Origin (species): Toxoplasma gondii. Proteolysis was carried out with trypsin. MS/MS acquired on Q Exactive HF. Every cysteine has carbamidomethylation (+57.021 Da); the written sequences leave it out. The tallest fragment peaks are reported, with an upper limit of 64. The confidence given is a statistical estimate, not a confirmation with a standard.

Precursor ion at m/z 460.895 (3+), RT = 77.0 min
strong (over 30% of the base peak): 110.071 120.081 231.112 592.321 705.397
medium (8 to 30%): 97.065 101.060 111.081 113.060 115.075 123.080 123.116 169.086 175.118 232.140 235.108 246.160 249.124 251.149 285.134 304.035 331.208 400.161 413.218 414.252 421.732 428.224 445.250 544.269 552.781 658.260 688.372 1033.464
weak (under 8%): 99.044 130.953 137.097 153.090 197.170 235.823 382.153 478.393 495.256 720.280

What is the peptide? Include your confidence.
{"EFDFHLFNVGR": 0.99}

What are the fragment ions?
ion	m/z
y1 +R	175.118
y2 +G	232.140
y3 +V	331.208
y4 +N	445.250
y5 +F	592.321
y6 +L	705.397
y7++ +H	421.732
y9++ +DF	552.781
y4-NH3	428.224
y6-NH3	688.372
y7-NH3++	413.218
y9-NH3++	544.269
b5-H2O	658.260
a2	249.124
int(HL)	251.149
int(FH)	285.134
int(DFH)	400.161
H immonium	110.071
F immonium	120.081

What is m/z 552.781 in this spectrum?
m/z 552.781 represents y9++, namely the last 9 residues (DFHLFNVGR), charge 2+.